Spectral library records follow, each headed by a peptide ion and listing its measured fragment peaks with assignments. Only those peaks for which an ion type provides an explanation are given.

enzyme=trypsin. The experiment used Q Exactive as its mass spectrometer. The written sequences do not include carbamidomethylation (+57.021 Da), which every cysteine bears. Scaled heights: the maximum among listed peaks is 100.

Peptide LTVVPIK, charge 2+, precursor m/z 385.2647
129.103 21 y1-H2O
130.087 18 y1-NH3
147.113 40 y1
171.150 5 int. VV-CO
173.129 16 int. TV-CO
183.114 4 int. TV-H2O
183.149 49 int. PI-CO
187.145 22 a2
197.129 12 b2-H2O
199.144 2 int. VV
201.124 17 int. TV
211.145 25 int. PI
215.140 11 b2
242.187 1 y2-H2O
260.198 13 y2
296.198 7 b3-H2O
310.213 1 int. VPI
339.238 1 y3-H2O
357.250 100 y3
395.265 1 b4-H2O
397.244 2 int. TVVP
456.320 15 y4
656.436 10 y6
Reliability: 99%

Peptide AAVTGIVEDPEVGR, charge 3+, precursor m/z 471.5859
102.056 18 imm(E)
115.087 13 a2
143.082 9 b2
158.093 7 y1-NH3
175.120 30 y1
232.141 9 y2
242.150 4 b3
272.160 8 int. AVT
326.171 5 int. PEV
331.210 32 y3
400.219 7 b5
442.246 4 y4-H2O
460.254 20 y4
557.305 100 y5
672.331 4 y6
801.379 8 y7
Reliability: 99%

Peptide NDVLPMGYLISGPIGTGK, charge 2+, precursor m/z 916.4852
129.102 28 y1-H2O
130.086 7 y1-NH3
136.076 22 imm(Y)
147.113 29 y1
202.082 11 a2
204.134 6 y2
216.098 28 int. GTG
230.077 87 b2
258.145 11 int. ISG
286.122 5 int. PMG
301.151 11 a3
329.146 100 b3
362.201 11 y4
449.188 14 int. PMGY
572.340 9 y6
629.363 11 y7
716.389 31 y8
1390.731 19 y14
Reliability: 99%

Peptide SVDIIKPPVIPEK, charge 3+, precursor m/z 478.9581
129.102 64 y1-H2O
130.086 14 y1-NH3
147.113 19 y1
159.113 100 a2
187.108 12 b2
258.145 17 y2-H2O
276.155 9 y2
294.181 11 int. PPV
302.136 7 b3
373.209 27 y3
390.240 2 y7²⁺
407.266 25 int. PPVI
682.407 2 y6
779.468 32 y7
907.557 2 y8
Reliability: 99%